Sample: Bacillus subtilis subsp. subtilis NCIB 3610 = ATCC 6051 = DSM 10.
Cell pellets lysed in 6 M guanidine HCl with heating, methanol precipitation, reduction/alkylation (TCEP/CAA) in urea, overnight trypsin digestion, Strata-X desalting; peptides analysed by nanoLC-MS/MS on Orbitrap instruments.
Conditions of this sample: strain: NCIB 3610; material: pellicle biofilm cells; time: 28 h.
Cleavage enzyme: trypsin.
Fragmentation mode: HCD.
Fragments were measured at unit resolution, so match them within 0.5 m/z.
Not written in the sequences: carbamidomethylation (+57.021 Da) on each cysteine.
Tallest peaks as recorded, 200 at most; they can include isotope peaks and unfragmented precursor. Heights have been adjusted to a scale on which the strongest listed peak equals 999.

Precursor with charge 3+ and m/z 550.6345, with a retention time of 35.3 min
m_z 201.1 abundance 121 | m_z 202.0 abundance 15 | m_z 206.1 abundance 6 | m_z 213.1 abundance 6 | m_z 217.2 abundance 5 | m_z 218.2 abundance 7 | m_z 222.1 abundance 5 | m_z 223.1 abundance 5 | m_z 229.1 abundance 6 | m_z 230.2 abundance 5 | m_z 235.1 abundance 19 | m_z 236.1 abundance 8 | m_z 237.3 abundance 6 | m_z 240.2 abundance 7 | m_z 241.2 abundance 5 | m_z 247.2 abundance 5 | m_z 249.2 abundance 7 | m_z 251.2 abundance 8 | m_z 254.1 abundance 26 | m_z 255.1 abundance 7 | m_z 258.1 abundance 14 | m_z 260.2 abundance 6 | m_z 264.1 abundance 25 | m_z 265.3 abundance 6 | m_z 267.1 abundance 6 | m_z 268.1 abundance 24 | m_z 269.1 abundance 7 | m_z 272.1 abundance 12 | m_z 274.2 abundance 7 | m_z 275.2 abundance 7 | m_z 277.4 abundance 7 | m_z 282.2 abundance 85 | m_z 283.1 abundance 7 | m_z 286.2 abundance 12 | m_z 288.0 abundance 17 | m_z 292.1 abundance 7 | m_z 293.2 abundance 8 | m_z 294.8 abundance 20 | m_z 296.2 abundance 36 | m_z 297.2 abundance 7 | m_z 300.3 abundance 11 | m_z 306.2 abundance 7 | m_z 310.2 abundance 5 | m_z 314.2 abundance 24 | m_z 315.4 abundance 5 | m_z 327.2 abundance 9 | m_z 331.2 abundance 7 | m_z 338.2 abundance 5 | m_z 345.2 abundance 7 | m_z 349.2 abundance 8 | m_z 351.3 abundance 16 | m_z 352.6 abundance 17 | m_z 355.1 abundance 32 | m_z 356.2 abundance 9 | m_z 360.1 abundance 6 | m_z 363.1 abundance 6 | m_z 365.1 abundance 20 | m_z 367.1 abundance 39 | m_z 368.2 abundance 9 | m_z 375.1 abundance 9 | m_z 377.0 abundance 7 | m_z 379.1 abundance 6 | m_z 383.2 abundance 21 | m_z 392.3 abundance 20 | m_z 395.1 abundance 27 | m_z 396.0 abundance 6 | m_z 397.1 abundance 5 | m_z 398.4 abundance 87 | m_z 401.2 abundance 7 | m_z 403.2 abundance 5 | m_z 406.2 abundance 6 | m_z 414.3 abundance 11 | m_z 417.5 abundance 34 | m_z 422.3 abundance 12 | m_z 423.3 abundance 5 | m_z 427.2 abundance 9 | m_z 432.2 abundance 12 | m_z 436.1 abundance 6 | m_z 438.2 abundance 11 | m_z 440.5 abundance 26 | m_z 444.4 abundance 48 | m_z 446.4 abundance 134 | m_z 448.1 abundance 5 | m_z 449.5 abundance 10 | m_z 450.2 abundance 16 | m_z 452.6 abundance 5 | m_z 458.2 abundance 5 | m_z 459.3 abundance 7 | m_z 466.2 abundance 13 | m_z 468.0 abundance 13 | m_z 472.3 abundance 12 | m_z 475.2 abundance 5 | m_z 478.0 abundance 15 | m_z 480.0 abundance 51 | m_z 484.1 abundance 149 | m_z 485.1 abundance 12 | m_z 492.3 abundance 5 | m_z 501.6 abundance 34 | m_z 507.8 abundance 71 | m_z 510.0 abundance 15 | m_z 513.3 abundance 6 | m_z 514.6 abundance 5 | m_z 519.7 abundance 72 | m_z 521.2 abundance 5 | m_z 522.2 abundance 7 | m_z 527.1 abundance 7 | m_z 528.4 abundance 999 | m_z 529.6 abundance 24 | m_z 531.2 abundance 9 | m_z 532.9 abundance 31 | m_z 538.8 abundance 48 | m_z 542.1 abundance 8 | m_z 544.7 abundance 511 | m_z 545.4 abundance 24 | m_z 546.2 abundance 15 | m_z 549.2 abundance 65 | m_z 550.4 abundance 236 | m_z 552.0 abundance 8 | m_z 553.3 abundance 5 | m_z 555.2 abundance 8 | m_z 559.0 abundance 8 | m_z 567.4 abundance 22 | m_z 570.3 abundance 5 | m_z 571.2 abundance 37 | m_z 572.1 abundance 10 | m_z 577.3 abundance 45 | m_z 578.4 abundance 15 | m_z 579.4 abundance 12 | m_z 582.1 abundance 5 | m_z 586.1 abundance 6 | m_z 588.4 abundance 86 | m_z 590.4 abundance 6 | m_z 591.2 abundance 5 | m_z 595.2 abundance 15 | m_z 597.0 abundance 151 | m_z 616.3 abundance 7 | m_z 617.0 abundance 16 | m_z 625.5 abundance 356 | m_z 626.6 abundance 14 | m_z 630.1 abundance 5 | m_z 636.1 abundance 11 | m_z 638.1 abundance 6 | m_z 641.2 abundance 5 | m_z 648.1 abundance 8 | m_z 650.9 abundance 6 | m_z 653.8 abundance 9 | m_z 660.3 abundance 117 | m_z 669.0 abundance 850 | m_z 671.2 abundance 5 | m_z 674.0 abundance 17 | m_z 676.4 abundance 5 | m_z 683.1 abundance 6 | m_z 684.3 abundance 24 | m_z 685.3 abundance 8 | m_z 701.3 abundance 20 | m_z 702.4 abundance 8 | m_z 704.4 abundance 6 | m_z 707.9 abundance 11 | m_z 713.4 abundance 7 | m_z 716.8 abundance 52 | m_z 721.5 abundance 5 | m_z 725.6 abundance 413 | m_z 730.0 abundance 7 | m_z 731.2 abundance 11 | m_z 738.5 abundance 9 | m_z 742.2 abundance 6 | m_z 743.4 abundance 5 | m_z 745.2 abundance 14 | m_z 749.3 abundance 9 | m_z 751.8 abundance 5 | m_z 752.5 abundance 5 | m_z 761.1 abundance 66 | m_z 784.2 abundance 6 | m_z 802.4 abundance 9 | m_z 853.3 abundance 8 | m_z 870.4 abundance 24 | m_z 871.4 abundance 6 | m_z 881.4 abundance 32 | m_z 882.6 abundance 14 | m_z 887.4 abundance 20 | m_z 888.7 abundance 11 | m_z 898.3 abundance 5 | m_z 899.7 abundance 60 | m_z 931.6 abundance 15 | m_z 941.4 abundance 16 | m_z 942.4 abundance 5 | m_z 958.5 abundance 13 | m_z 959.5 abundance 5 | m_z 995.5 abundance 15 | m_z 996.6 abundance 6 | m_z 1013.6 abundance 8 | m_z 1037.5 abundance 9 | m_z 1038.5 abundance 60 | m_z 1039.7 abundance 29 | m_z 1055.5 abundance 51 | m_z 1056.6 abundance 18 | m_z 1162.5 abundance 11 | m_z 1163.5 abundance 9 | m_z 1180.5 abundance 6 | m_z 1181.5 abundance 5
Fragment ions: 588.4: y5+ | 480.0: y8++ | 1055.5: y9+ | 528.4: y9++ | 597.0: y10++ | 398.4: y10+++ | 625.5: y11++ | 669.0: y12++ | 446.4: y12+++ | 725.6: y13++ | 484.1: y13+++ | 761.1: y14++ | 201.1: b2+ | 660.3: b13++ | 296.2: b3-H2O+ | 383.2: b4-H2O+ | 577.3: b6-H2O+ | 544.7: p-H2O+++ | 578.4: b6-H2O+ 13C | 1056.6: y9+ 13C
Shortlist:
- EALSGHPAWLSGLRR: 99%
Modifications: none
Calculated monoisotopic mass: 1648.8798 Da
Mass error: +1.1 ppm
Matched intensity: 62%
Species: Bacillus subtilis